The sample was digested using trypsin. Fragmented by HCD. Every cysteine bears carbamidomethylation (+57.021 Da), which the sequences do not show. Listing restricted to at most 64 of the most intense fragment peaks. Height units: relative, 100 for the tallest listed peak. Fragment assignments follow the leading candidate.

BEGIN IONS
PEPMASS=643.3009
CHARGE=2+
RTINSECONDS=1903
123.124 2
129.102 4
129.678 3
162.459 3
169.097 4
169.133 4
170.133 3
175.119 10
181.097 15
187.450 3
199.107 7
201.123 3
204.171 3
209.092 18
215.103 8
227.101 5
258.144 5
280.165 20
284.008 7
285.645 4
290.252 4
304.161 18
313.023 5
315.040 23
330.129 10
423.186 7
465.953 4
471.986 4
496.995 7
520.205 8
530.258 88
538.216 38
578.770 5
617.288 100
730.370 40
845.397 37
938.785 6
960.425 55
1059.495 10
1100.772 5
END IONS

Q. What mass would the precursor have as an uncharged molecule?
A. The neutral mass is 1284.587 Da, from (m/z − 1.00728) × 2.

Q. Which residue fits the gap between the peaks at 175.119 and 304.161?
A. That is a gap of 129.042, so it matches glutamate (E) (residue mass 129.043).

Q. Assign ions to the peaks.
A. {"y1 +R": 175.119, "y2 +E": 304.161, "y4 +PE": 530.258, "y5 +S": 617.288, "y6 +L": 730.370, "y7 +N(deam)": 845.397, "y8 +D": 960.425, "y9 +V": 1059.495, "y10++ +P": 578.770, "b2 +EP": 227.101, "b2-H2O": 209.092, "b4-H2O": 423.186, "b5-H2O": 538.216, "a2": 199.107, "int(LS)": 201.123, "int(VD)": 215.103, "int(VDN(deam))": 330.129}

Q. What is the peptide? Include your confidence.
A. EPVDN(deam)LSPEER (99%)

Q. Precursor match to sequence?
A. The m/z calculates to 643.2990, so the error is +3.0 ppm.

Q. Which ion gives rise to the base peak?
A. Ion y5 is the peak at m/z 617.288: the last 5 residues (SPEER), charge 1+.

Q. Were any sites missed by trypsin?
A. Missed sites: 0.

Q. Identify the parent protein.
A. Probable RNA-binding protein 23 (RBM23, Q86U06), residues 153 to 163.